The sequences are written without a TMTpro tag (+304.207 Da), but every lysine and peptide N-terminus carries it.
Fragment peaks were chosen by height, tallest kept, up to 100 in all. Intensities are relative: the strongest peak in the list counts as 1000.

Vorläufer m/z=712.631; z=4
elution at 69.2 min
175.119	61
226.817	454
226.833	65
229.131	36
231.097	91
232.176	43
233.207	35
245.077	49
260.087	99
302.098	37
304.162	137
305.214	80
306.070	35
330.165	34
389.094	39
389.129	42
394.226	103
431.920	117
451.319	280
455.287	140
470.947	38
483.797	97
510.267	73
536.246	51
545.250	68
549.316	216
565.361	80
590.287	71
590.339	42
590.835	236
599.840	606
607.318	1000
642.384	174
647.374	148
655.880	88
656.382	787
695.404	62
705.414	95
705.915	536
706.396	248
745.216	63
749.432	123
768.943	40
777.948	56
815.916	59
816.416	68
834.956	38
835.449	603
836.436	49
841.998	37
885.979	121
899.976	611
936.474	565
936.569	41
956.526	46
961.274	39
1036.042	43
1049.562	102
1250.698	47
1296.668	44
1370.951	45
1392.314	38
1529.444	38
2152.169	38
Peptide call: GKDGMTIVSGDEITEVPTYAR
Match probability: 0.99
Mods: only the fixed ones | Elemental formula: C111[13C]14H205N27[15N]4O41S | Monoisotopic mass: 2846.4981 Da | Cleavages seen: 14 of 20 | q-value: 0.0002 | Source protein: ADP-heptose synthase (rfaE, Q6MPW9) | Position in protein: 260-280 | Protein's organism: Bdellovibrio bacteriovorus | Observed mass: 2846.495 Da | Stretches of unproven order: G1-D3, T14-V16, T18-A20
Fragment ions:
607.318 y5
656.382 b7++
899.976 b12++
599.840 b6++
835.449 b11++
936.474 y8
705.915 b8++
590.835 b6-H2O++
549.316 b5++
647.374 b7-H2O++
455.287 b3++
304.162 y5++
749.432 b9++
1049.562 y9
260.087 SGD internal
483.797 b4++
231.097 TE internal
305.214 whole tag
510.267 y4
590.287 y5-NH3
816.416 y15-H2O++
175.119 y1
777.948 b10++
245.077 DE internal
956.526 b13++
389.129 SGDE internal
768.943 b10-H2O++
302.098 GDE internal
229.131 y2-NH3
330.165 TEV internal

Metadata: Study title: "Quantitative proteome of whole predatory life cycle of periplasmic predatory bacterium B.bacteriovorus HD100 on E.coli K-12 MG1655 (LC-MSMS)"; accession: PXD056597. Sample: Bdellovibrio bacteriovorus HD100. Proteolytic enzyme: trypsin. Instrument for these spectra: Orbitrap Fusion Lumos.